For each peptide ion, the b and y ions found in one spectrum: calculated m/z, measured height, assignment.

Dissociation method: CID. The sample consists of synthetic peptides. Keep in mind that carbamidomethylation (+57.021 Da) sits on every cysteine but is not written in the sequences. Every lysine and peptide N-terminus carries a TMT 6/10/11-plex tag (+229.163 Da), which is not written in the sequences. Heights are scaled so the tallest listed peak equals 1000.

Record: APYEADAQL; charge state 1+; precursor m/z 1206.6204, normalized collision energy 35
	1075.526 / 550 [b8]
	947.467 / 310 [b7]
	906.420 / 280 [y8]
	876.430 / 1000 [b6]
	761.403 / 120 [b5]
	690.366 / 210 [b4]
	561.323 / 50 [b3]

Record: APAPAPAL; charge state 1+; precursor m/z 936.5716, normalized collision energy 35
	805.477 / 300 [b7]
	734.440 / 20 [b6]
	637.387 / 1000 [b5]
	636.372 / 820 [y7]
	566.350 / 50 [b4]
	539.319 / 30 [y6]
	469.297 / 520 [b3]
	468.282 / 390 [y5]
	398.260 / 60 [b2]
	371.229 / 10 [y4]
	301.207 / 120 [b1]
	300.192 / 170 [y3]

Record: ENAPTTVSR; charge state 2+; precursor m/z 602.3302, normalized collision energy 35
	1029.541 / 510 [b8]
	942.509 / 480 [b7]
	845.448 / 980 [y8]
	843.441 / 450 [b6]
	742.393 / 280 [b5]
	731.405 / 460 [y7]
	660.367 / 730 [y6]
	641.346 / 30 [b4]
	563.315 / 110 [y5]
	544.293 / 1000 [b3]
	473.256 / 440 [b2]
	462.267 / 190 [y4]
	423.227 / 20 [y8²⁺]
	361.219 / 50 [y3]
	359.213 / 500 [b1]
	282.161 / 40 [y5²⁺]
	262.151 / 60 [y2]
	175.119 / 100 [y1]

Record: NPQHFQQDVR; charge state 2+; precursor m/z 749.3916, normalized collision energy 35
	1323.664 / 80 [b9]
	1224.596 / 1000 [b8]
	1154.570 / 550 [y9]
	1109.569 / 30 [b7]
	1057.517 / 20 [y8]
	981.510 / 60 [b6]
	929.459 / 130 [y7]
	853.452 / 80 [b5]
	792.400 / 100 [y6]
	706.383 / 190 [b4]
	662.336 / 120 [b9²⁺]
	645.331 / 60 [y5]
	612.802 / 160 [b8²⁺]
	577.789 / 70 [y9²⁺]
	569.324 / 140 [b3]
	555.288 / 30 [b7²⁺]
	517.273 / 20 [y4]
	491.259 / 30 [b6²⁺]
	465.233 / 10 [y7²⁺]
	441.266 / 20 [b2]
	427.230 / 20 [b5²⁺]
	389.214 / 20 [y3]
	344.213 / 410 [b1]
	274.187 / 710 [y2]

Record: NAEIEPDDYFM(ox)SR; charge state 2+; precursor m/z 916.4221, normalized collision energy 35
	1288.551 / 222 [y10]
	1175.467 / 222 [y9]
	1113.526 / 1000 [b8]
	1046.425 / 556 [y8]
	998.499 / 556 [b7]
	834.345 / 556 [y6]
	786.419 / 1000 [b5]
	719.318 / 778 [y5]
	657.377 / 333 [b4]
	544.293 / 444 [b3]
	415.250 / 111 [b2]
	344.213 / 111 [b1]

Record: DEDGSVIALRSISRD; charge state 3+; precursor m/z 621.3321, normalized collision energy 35
	1016.510 / 59 [b8]
	945.473 / 59 [b7]
	832.389 / 353 [b6]
	786.925 / 157 [b13²⁺]
	759.400 / 294 [y14²⁺]
	743.409 / 137 [b12²⁺]
	733.395 / 216 [y6]
	694.878 / 78 [y13²⁺]
	686.867 / 78 [b11²⁺]
	646.288 / 39 [b4]
	643.351 / 98 [b10²⁺]
	637.365 / 843 [y12²⁺]
	608.854 / 20 [y11²⁺]
	589.267 / 529 [b3]
	577.294 / 1000 [y5]
	515.804 / 39 [y9²⁺]
	490.262 / 39 [y4]
	474.240 / 78 [b2]
	459.262 / 20 [y8²⁺]
	377.178 / 39 [y3]
	345.197 / 78 [b1]

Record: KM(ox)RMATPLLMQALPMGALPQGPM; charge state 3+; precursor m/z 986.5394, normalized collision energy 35
	1356.254 / 50 [b21²⁺]
	1327.743 / 80 [b20²⁺]
	1215.187 / 1000 [b18²⁺]
	1182.601 / 70 [y12]
	1158.645 / 180 [b17²⁺]
	1123.126 / 20 [b16²⁺]
	1111.564 / 10 [y11]
	1094.616 / 50 [b15²⁺]
	998.480 / 50 [y10]
	924.027 / 170 [b12²⁺]
	901.427 / 10 [y9]
	890.565 / 10 [b3]
	888.509 / 60 [b11²⁺]
	824.479 / 30 [b10²⁺]
	758.959 / 30 [b9²⁺]
	642.328 / 20 [y6]
	529.244 / 150 [y5]

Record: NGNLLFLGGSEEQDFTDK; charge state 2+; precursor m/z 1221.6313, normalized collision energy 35
	1951.960 / 30 [b16]
	1927.985 / 50 [y15]
	1850.912 / 60 [b15]
	1814.901 / 160 [y14]
	1703.844 / 520 [b14]
	1701.817 / 490 [y13]
	1588.817 / 60 [b13]
	1554.749 / 520 [y12]
	1460.758 / 160 [b12]
	1441.664 / 1000 [y11]
	1384.643 / 280 [y10]
	1331.716 / 150 [b11]
	1327.621 / 130 [y9]
	1240.589 / 70 [y8]
	1202.673 / 60 [b10]
	1115.641 / 120 [b9]
	1111.547 / 220 [y7]
	1058.620 / 240 [b8]
	1001.598 / 650 [b7]
	982.504 / 150 [y6]
	964.496 / 50 [y15²⁺]
	888.514 / 870 [b6]
	854.446 / 130 [y5]
	741.446 / 760 [b5]
	739.419 / 740 [y4]
	721.336 / 40 [y11²⁺]
	628.362 / 500 [b4]
	592.350 / 110 [y3]
	515.278 / 360 [b3]
	491.303 / 100 [y2]
	401.235 / 40 [b2]
	376.276 / 350 [y1]
	344.213 / 20 [b1]